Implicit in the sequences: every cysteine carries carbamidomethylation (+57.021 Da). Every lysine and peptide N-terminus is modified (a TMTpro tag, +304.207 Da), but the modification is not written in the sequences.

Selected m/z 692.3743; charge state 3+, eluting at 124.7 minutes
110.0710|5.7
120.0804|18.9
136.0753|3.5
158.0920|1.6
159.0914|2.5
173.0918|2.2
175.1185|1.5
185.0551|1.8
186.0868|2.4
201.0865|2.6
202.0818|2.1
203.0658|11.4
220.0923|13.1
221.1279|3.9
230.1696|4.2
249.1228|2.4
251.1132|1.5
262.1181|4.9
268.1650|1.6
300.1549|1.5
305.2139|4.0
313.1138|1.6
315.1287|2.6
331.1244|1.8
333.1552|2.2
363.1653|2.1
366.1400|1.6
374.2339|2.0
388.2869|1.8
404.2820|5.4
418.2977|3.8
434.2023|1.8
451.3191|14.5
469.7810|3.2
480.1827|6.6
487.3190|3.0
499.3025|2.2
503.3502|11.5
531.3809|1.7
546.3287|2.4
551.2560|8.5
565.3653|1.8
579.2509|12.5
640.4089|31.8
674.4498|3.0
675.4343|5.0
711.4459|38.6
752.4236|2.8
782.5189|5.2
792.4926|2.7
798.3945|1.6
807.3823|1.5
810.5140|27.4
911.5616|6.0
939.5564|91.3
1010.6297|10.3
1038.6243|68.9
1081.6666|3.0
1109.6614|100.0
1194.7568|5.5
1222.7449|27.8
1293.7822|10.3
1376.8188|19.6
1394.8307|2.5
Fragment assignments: 220.0923: y(2) +SN, 404.2820: b(1) +V, 503.3502: b(2) +V, 640.4089: b(3) +H, 711.4459: b(4) +A, 810.5140: b(5) +V, 939.5564: b(6) +E, 1038.6243: b(7) +V, 1109.6614: b(8) +A, 1222.7449: b(9) +L, 1293.7822: b(10) +A, 1394.8307: b(11) +T, 202.0818: y(2)-H2O, 203.0658: y(2)-NH3, 331.1244: y(3)-H2O, 546.3287: b(8)-H2O²⁺, 1376.8188: b(11)-H2O, 782.5189: a(5), 911.5616: a(6), 1010.6297: a(7), 1081.6666: a(8), 1194.7568: a(9), 158.0920: internal NA-CO, 173.0918: internal AT, 186.0868: internal NA, 201.0865: internal AE, 221.1279: internal TF-CO, 249.1228: internal TF, 262.1181: internal FN, 300.1549: internal AVE, 315.1287: internal NAE, 333.1552: internal FNA, 363.1653: internal TFN, 434.2023: internal ATFN, 110.0710: Imm-H, 120.0804: Imm-F, 305.2139: intact tag
What it could be:
* VVHAVEVALATFNAESN | confident, 99%
Modified residues: only the fixed ones; Monoisotopic mass: 2074.1020 Da; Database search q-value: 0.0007; Taxon: Bos taurus; Neutral mass: 2074.101 Da; Termini: one end was not made by the enzyme; Order taken from the database: F12-E15, S16-N17

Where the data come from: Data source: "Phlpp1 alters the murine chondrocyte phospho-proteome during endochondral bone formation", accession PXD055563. Organism of origin: Mus musculus. Sample conditions: material: chondrocytes; extract: total protein (unenriched); fraction: 03. For digestion, trypsin was used. The instrument in this experiment was Orbitrap Fusion Lumos.